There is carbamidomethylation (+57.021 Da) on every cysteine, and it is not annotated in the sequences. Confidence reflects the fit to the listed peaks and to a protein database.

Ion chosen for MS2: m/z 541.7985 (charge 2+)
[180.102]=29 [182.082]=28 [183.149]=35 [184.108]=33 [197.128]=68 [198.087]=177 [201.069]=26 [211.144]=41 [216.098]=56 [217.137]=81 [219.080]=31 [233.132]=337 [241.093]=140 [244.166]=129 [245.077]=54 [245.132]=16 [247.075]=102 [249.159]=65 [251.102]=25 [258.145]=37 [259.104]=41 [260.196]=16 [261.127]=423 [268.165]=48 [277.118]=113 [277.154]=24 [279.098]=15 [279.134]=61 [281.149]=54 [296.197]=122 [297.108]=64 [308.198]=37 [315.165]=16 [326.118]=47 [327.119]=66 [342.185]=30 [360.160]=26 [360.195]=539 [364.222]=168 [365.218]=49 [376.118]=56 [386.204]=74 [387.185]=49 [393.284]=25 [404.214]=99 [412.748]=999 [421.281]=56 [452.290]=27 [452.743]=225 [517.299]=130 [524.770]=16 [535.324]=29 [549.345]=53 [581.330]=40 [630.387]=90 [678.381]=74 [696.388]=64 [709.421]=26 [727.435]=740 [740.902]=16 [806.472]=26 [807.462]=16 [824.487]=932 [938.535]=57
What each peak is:
int(PL-CO)	183.15
int(PL)	211.14
b2-H2O	241.09
y2-H2O	258.15
b2	259.10
int(PPL)	308.20
y6++	364.22
y3-H2O	386.20
y3-NH3	387.19
y3	404.21
y7++	412.75
int(PPLI)	421.28
int(PLIQ)	452.29
y4	517.30
int(PLIQE)	581.33
y5	630.39
int(PPLIQE)	678.38
y6-H2O	709.42
y6	727.44
y7-H2O	806.47
y7-NH3	807.46
y7	824.49
y8	938.54
Shortlist:
  [Carbamyl]-TNPPLIQEK, secure
PTMs: carbamylation on the N-terminus
Molecular formula: C47H79N13O16
Mass error: +5.2 ppm
Matched intensity: 53%
Protein's organism: Homo sapiens
Precursor neutral mass: 1081.582 Da
Order not shown by the fragments: Q7-K9

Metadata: Sample origin: Homo sapiens. Recorded for this sample: run type: fraction series; material: cell lysate tryptic digest; method: 2D SCX-RP UHPLC-MS/MS, long gradients; fraction: SCX flow-through. The protease here was trypsin. The peptide ions were fragmented by HCD.